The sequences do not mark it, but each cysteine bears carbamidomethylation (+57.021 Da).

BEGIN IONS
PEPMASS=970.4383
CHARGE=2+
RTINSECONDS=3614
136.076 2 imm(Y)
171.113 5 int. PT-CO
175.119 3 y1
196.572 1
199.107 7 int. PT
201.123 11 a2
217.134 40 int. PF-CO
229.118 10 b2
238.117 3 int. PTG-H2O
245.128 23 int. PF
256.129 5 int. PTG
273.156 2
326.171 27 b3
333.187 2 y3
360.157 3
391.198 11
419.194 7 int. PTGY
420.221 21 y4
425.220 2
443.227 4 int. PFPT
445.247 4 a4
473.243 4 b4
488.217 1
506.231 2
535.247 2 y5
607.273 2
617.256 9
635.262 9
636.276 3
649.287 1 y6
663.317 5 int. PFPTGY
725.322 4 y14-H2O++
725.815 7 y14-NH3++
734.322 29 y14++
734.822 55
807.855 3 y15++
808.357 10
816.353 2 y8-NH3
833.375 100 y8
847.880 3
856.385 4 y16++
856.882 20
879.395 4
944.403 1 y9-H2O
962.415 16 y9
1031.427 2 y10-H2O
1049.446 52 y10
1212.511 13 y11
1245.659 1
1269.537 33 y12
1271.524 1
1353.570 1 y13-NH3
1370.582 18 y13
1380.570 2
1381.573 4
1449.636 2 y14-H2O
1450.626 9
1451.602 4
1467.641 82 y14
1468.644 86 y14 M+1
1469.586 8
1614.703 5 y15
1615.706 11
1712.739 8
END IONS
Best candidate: DLPFPTGYSEPSNDSSAR
Estimated probability: 99%
Mods: none; Formula: C83H122N22O32; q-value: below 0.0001; Protein: Filamentation protein (SMACR_00146, A0A8S8ZG80); Protein positions: 274-291; Protein's organism: Sordaria macrospora; Order taken from the database: D1-L2, P11-S12, S16-A17

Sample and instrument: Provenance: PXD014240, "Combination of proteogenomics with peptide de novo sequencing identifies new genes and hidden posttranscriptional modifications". This sample is of Sordaria macrospora origin. Recorded for this sample: strain: R19027 (wild type); genotype: wild type; genome: PRJNA391581; material: mycelium; time: 7 days; medium: BMM liquid medium; method: trypsin digestion, pH 8. Peptides were produced with trypsin as the protease.